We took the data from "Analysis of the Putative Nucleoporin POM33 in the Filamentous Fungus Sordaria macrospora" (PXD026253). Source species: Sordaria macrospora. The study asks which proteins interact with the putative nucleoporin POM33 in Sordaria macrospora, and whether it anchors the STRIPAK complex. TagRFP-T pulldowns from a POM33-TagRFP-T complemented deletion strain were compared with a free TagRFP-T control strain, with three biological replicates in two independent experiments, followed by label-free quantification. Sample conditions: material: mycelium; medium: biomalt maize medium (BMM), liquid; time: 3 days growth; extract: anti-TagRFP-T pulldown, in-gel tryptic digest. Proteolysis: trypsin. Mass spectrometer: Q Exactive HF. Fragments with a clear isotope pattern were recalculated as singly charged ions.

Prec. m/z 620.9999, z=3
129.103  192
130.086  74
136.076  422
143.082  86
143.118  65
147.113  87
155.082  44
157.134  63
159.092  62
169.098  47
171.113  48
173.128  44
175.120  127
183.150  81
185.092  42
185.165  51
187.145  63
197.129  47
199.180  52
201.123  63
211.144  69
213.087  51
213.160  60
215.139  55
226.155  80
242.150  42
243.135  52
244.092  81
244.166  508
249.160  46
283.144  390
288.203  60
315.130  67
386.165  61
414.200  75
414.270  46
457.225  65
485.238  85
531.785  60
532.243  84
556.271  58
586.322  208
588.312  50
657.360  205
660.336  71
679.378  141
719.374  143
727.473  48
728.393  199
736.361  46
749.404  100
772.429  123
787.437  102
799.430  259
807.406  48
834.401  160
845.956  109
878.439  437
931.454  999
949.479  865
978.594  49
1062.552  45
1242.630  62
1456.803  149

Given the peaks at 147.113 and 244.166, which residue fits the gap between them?
A gap of 97.053 fits proline (P), residue mass 97.053.

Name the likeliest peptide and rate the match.
#1 AAFKPAYEAIAAAGDAVPK, confident, 99%

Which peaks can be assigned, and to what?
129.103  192 y1-H2O
130.086  74 y1-NH3
136.076  422 Y immonium
143.082  86 b2
143.118  65 internal AV-CO
147.113  87 y1
155.082  44 unknown
157.134  63 unknown
159.092  62 unknown
169.098  47 internal PA
171.113  48 internal AV
173.128  44 unknown
175.120  127 unknown
183.150  81 unknown
185.092  42 unknown
185.165  51 unknown
187.145  63 unknown
197.129  47 internal VP
199.180  52 unknown
201.123  63 unknown
211.144  69 unknown
213.087  51 unknown
213.160  60 unknown
215.139  55 unknown
226.155  80 y2-H2O
242.150  42 unknown
243.135  52 unknown
244.092  81 internal AGD
244.166  508 y2
249.160  46 unknown
283.144  390 unknown
288.203  60 unknown
315.130  67 internal AAGD
386.165  61 unknown
414.200  75 unknown
414.270  46 y4
457.225  65 unknown
485.238  85 unknown
531.785  60 b10^2
532.243  84 internal PAYEA
556.271  58 unknown
586.322  208 y6
588.312  50 unknown
657.360  205 y7
660.336  71 unknown
679.378  141 unknown
719.374  143 unknown
727.473  48 unknown
728.393  199 y8
736.361  46 unknown
749.404  100 b7
772.429  123 unknown
787.437  102 unknown
799.430  259 y9
807.406  48 unknown
834.401  160 unknown
845.956  109 unknown
878.439  437 b8
931.454  999 unknown
949.479  865 b9
978.594  49 unknown
1062.552  45 b10
1242.630  62 unknown
1456.803  149 unknown

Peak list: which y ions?
y1, y2, y4, y6, y7, y8 and y9.

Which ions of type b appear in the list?
b2, b7, b8, b9 and b10.